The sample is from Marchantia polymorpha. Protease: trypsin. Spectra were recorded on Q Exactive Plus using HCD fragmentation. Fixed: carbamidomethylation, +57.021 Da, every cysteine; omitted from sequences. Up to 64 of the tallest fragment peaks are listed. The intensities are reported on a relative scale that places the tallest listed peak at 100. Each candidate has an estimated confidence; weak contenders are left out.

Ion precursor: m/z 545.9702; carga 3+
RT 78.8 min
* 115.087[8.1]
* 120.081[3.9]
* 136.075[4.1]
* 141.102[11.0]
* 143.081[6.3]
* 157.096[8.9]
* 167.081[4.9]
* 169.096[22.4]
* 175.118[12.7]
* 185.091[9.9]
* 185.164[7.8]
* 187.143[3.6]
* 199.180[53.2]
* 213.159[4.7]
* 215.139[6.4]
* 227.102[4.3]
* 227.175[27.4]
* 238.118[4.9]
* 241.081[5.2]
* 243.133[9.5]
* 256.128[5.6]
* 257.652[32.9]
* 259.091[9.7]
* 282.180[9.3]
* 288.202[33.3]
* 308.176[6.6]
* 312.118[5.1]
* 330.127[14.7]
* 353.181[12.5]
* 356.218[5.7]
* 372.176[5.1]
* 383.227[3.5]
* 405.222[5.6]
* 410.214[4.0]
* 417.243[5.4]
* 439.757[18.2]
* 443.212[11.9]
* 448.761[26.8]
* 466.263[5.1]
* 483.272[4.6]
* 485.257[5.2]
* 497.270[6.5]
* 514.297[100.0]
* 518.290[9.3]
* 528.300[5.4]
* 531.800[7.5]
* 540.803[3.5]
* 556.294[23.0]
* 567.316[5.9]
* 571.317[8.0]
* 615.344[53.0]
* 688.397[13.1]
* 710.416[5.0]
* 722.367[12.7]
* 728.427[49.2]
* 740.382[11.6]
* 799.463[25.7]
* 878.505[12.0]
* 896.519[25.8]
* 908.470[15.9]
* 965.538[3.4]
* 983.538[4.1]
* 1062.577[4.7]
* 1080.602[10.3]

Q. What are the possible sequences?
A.
1) LLEEAPSPALTPELR 0.99

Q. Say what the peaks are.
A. 175.118 = y1, 288.202 = y2, 417.243 = y3, 514.297 = y4, 257.652 = y4^2, 615.344 = y5, 308.176 = y5^2, 728.427 = y6, 799.463 = y7, 896.519 = y8, 448.761 = y8^2, 1080.602 = y10, 540.803 = y10^2, 227.175 = b2, 356.218 = b3, 485.257 = b4, 556.294 = b5, 740.382 = b7, 908.470 = b9, 497.270 = y4-17, 710.416 = y6-18, 878.505 = y8-18, 439.757 = y8-18^2, 965.538 = y9-18, 483.272 = y9-18^2, 531.800 = y10-18^2, 567.316 = y11-18^2, 722.367 = b7-18, 199.180 = a2, 528.300 = a5, 141.102 = internal AP-28, 157.096 = internal PS-28, 167.081 = internal PS-18, 169.096 = internal AP, 185.091 = internal PS, 187.143 = internal LT-28, 215.139 = internal LT, 227.102 = internal PE, 238.118 = internal APS-18, 241.081 = internal EE-18, 243.133 = internal LE, 256.128 = internal APS, 259.091 = internal EE, 282.180 = internal PAL, 312.118 = internal EEA-18, 330.127 = internal EEA, 353.181 = internal APSP, 372.176 = internal LEE, 383.227 = internal PALT, 443.212 = internal LEEA, 466.263 = internal PSPAL

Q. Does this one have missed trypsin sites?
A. Zero.

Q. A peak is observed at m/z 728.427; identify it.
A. m/z 728.427, ion y6, the last 6 residues (LTPELR), charge 1+.